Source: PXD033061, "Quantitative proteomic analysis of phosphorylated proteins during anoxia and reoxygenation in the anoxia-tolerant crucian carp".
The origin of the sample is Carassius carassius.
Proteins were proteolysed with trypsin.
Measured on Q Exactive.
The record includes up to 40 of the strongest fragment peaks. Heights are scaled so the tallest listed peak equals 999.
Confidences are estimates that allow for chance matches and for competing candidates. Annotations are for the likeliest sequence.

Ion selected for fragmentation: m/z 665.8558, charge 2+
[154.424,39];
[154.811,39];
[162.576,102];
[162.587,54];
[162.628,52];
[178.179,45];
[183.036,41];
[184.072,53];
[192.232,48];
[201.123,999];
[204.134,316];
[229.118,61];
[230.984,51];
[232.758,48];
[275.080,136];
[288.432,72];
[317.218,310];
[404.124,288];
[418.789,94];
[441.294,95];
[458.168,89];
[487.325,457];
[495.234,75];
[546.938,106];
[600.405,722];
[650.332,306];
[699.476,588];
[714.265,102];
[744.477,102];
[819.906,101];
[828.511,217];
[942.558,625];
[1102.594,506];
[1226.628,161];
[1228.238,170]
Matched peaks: {"a2+": 201.123, "y6+": 600.405, "y9+": 942.558, "y7+": 699.476, "y10+": 1102.594, "y5+": 487.325, "y2+": 204.134, "y3+": 317.218, "int(C(+57.02)NE)": 404.124, "y8+": 828.511, "int(C(+57.02)N)": 275.080, "b2+": 229.118}
Candidate: DIC(+57.02)NEVLGLLGK (confidence 99%)
Mods: carbamidomethylation on C3 | Formula: C57H99N15O19S | Theoretical neutral mass: 1329.6962 Da | Mass error: +0.6 ppm | Explained intensity: 72% | Cleavages seen: 8 of 11 | Source protein: 14-3-3 protein zeta-like (LOC113120867, A0A6P6RP02) | Protein positions: 92-103 | Order not shown by the fragments: D1-I2, G8-L9, G11-K12